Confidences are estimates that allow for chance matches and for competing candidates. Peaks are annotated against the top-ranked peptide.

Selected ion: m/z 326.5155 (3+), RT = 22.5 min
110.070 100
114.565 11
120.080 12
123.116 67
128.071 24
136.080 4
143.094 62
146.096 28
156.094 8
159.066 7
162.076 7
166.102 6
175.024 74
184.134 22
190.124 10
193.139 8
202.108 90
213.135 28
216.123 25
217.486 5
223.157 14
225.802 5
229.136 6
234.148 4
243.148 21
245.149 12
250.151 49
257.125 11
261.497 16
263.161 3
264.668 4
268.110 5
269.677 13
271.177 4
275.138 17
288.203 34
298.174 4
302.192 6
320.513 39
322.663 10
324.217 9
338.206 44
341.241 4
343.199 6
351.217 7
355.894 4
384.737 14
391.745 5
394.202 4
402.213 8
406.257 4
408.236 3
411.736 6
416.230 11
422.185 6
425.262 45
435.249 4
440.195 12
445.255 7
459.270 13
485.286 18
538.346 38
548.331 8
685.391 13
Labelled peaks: 288.203 = y2 | 425.262 = y3 | 213.135 = y3^2+ | 538.346 = y4 | 269.677 = y4^2+ | 338.206 = y5^2+ | 411.736 = y6^2+ | 440.195 = b3 | 402.213 = b6^2+ | 271.177 = y2-NH3 | 408.236 = y3-NH3 | 422.185 = b3-H2O | 128.071 = a1 | 275.138 = a2 | 320.513 = p-H2O^3+ | 110.070 = imm(H) | 120.080 = imm(F)
What it could be:
1. (+26.02)-EFHLHLR | moderate, 75%

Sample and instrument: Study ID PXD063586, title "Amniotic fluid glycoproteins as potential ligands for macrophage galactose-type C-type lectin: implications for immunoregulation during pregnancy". Organism: Homo sapiens. Recorded for this sample: material: amniotic fluid. The protease here was trypsin. Instrument for these spectra: Orbitrap Exploris 480.